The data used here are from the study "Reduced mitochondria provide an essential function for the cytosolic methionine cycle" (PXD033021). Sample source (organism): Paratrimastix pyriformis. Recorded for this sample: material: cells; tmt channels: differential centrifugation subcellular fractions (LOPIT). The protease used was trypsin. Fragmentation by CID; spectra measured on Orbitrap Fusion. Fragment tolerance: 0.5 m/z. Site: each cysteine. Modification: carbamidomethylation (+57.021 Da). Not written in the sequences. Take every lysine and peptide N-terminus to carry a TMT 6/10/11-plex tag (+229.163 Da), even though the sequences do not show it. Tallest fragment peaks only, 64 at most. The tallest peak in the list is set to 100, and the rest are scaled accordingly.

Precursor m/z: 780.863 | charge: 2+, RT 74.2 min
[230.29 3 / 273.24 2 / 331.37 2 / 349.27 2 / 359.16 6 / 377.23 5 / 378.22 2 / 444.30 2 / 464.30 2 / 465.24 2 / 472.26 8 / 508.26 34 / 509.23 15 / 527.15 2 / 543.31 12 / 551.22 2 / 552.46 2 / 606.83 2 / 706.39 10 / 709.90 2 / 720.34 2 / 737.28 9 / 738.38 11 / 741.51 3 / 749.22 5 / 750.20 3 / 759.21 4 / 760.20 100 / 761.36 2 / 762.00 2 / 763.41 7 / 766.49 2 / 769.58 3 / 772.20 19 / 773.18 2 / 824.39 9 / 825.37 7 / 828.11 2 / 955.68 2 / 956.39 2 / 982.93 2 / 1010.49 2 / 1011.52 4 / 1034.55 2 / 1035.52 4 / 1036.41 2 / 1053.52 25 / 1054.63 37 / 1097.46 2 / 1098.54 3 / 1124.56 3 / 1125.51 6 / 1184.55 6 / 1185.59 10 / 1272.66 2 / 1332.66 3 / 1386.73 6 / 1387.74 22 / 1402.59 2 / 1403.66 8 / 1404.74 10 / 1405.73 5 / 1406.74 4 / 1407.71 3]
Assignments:
| m/z | ion |
|---|---|
| 349.27 | a1 |
| 377.23 | b1 |
| 378.22 | b1 isotope |
| 464.30 | b2 |
| 508.26 | y4 |
| 509.23 | y4 isotope |
| 551.22 | b3 |
| 737.28 | y7 or b5 |
| 772.20 | precursor-H2O++ |
| 824.39 | y8 or b6 |
| 1035.52 | b9-H2O |
| 1053.52 | b9 |
| 1124.56 | b10 |
| 1184.55 | y12 |
| 1386.73 | b12 |
Interpretation: FSSGESGGDAFDR (confidence 99%)
Modifications: only the fixed ones; Molecular formula: C63[13C]4H98N17[15N]O25; Monoisotopic mass: 1559.7055 Da; Explained intensity: 30%; Bond coverage: 6 of 12; Species: Paratrimastix pyriformis; Order not shown by the fragments: G4-D9, F11-D12